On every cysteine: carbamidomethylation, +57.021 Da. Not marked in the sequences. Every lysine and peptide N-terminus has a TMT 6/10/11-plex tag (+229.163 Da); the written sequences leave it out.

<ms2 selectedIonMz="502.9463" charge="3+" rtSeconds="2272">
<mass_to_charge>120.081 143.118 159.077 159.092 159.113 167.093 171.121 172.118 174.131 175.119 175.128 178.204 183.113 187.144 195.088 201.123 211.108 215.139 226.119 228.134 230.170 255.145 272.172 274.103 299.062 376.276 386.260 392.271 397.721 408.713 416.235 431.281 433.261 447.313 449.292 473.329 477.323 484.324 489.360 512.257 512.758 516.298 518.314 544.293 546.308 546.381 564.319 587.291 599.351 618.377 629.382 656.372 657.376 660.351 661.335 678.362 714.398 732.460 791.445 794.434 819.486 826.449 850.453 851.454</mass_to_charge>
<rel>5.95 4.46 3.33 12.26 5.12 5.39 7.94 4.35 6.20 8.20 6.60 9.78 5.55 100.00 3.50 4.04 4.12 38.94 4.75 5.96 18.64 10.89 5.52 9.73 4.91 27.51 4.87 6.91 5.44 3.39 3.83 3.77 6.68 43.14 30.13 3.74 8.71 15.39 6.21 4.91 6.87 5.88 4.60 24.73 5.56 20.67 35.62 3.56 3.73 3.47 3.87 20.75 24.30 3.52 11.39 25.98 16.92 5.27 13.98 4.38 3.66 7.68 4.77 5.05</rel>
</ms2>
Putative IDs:
* EGQLGHGDVLPR [0.99]
Molecular formula: C62[13C]4H108N19[15N]O20 | Theoretical neutral mass: 1505.8153 Da | Mass error: +1.2 ppm | Explained intensity: 24% | Neutral mass: 1505.817 Da
Fragment annotation: y1 +R at 175.119 | y2 +P at 272.172 | y4 +VL at 484.324 | y5 +D at 599.351 | y6 +G at 656.372 | y8 +GH at 850.453 | b2 +EG at 416.235 | b3 +Q at 544.293 | b4 +L at 657.376 | b5 +G at 714.398 | b6 +H at 851.454 | b8²⁺ +GD at 512.257 | y2-NH3 at 255.145 | a3 at 516.298 | a4 at 629.382 | tag ion at 230.170

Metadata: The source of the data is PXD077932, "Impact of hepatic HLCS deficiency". The sample analysed here came from Mus musculus. Experimental condition: run type: fraction series; material: liver; genotype: Hlcs floxed; time: 24 h fasted; tmt mix: eGFP-injected control and iCre-injected Hlcs liver knockout; fraction: 22. Proteins were digested with trypsin. How were the spectra acquired? On Orbitrap Fusion Lumos, using HCD.